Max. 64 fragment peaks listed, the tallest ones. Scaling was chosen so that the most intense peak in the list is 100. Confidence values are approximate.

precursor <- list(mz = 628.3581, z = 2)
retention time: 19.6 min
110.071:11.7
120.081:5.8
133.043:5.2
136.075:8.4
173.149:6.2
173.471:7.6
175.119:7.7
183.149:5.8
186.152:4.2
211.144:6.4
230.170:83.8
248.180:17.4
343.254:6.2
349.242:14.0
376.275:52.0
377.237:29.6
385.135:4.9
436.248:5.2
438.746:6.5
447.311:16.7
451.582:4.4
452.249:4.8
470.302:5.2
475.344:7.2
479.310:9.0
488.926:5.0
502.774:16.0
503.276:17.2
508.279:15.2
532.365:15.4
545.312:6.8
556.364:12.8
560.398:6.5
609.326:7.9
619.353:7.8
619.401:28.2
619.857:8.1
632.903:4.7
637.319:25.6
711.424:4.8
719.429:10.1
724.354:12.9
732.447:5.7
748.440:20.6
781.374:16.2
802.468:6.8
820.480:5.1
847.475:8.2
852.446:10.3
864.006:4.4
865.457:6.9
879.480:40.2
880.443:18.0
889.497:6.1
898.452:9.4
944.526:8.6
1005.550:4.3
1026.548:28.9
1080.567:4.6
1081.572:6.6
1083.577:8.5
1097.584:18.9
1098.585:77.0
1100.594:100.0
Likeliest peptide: [+229.1629]-FMESGVK[+229.1629] (very high)
Modifications: a TMT 6/10/11-plex tag on the N-terminus and a TMT 6/10/11-plex tag on K7
Calculated mass: 1254.7048 Da
Mass error: -2.5 ppm
Matched intensity: 44%
Organism: Chaetomium thermophilum
Precursor neutral mass: 1254.702 Da
Order not shown by the fragments: none
Labelled peaks:
- y1, 376.275
- y2, 475.344
- y3, 532.365
- y4, 619.401
- y5, 748.440
- y6, 879.480
- b1, 377.237
- b2, 508.279
- b3, 637.319
- b4, 724.354
- b5, 781.374
- b6, 880.443
- a1, 349.242
- a3, 609.326
- a6, 852.446
- parent-H2O++, 619.353
- Imm-F, 120.081
- cleaved tag, 230.170
- parent-H2O++ iso1, 619.857

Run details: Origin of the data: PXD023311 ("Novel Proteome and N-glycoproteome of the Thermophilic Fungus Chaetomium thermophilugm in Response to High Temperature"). Origin (species): Thermochaetoides thermophila. Sample conditions: strain: CGMCC 3.17990; material: mycelium; medium: CCM medium; time: 3 days growth; temperature: 30, 50 and 55 °C mixed in one TMT set; fraction: 8. Digest: trypsin. Data were collected with HCD fragmentation on Q Exactive Plus.